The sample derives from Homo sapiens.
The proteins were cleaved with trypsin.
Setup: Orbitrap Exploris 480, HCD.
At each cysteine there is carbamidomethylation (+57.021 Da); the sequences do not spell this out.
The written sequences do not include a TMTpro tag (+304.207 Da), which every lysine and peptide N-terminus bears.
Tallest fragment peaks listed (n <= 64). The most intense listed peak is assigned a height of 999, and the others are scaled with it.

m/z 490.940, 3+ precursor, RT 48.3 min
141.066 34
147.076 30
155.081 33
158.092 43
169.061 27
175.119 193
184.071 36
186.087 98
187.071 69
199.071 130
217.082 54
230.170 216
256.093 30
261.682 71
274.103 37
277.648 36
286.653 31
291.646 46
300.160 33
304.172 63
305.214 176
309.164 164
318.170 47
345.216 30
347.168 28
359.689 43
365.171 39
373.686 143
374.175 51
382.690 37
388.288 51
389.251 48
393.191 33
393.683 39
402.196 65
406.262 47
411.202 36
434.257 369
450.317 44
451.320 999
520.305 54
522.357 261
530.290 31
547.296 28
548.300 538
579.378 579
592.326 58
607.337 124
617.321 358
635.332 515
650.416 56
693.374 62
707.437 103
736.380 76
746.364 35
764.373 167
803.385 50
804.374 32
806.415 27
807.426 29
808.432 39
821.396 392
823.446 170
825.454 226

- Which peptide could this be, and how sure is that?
  ENSEGAGAK, 0.99

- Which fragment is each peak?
  169.06 → internal EG-H2O
186.09 → internal GAG
187.07 → internal EG
199.07 → internal SE-H2O
217.08 → internal SE
256.09 → internal SEG-H2O
261.68 → y2++
274.10 → internal SEG
305.21 → cleaved tag
406.26 → a1+
434.26 → b1+
451.32 → y1+
520.31 → a2+
522.36 → y2+
530.29 → b2-H2O+
548.30 → b2+
579.38 → y3+
607.34 → a3+
617.32 → b3-H2O+
635.33 → b3+
650.42 → y4+
707.44 → y5+
736.38 → a4+
746.36 → b4-H2O+
764.37 → b4+
803.39 → b5-H2O+
804.37 → b5-NH3+
821.40 → b5+

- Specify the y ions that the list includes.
  y1, y2, y3, y4 and y5.

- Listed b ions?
  b1, b2, b3, b4 and b5.

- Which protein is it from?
  Prefoldin subunit 2 (PFDN2, Q9UHV9), residues 137 to 145.